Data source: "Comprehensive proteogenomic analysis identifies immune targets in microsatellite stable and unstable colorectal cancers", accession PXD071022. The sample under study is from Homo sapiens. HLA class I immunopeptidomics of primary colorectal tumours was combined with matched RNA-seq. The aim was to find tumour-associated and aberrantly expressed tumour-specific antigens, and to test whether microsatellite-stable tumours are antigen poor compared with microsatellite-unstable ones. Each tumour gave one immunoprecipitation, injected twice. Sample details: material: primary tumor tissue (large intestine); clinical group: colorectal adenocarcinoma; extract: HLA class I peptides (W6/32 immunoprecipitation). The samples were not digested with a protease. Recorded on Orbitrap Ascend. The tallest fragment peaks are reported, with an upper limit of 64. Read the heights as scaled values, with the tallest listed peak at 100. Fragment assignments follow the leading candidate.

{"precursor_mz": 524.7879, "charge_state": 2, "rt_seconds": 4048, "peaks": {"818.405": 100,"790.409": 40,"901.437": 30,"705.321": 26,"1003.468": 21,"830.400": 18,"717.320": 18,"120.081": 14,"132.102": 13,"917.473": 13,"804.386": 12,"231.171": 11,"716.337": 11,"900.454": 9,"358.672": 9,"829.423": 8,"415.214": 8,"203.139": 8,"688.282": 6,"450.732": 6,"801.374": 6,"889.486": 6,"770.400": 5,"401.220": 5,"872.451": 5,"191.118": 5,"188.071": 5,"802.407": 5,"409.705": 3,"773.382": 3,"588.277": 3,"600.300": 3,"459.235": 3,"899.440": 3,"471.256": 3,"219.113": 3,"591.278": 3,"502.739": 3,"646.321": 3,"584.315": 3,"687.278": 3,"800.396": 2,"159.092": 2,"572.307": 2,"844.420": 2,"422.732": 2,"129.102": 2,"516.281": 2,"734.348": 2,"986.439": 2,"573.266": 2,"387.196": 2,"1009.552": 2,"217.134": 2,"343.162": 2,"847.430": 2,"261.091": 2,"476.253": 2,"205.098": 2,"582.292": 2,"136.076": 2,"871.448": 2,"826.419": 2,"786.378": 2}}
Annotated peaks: 132.10 [y1 +L]; 231.17 [y2 +V]; 219.11 [b2 +FA]; 476.25 [b4 +EK]; 591.28 [b5 +D]; 705.32 [b6 +N]; 818.41 [b7 +I]; 409.71 [b7^2+]; 917.47 [b8 +V]; 573.27 [b5-H2O]; 800.40 [b7-H2O]; 801.37 [b7-NH3]; 900.45 [b8-NH3]; 191.12 [a2]; 790.41 [a7]; 343.16 [int(DNI)]; 471.26 [int(KDNI)]; 120.08 [Imm-F]
Proposed sequence: FAEKDNIVL
Confidence in the match: very strong, 99%
Alternative assignments: none in contention
Modifications: none; Elemental formula: C48H77N11O15; Calculated mass: 1047.5601 Da; Precursor mass error: +1.1 ppm; Cleavages seen: 6 of 8; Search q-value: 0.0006; Residues whose order the peaks leave open: F1-A2, E3-K4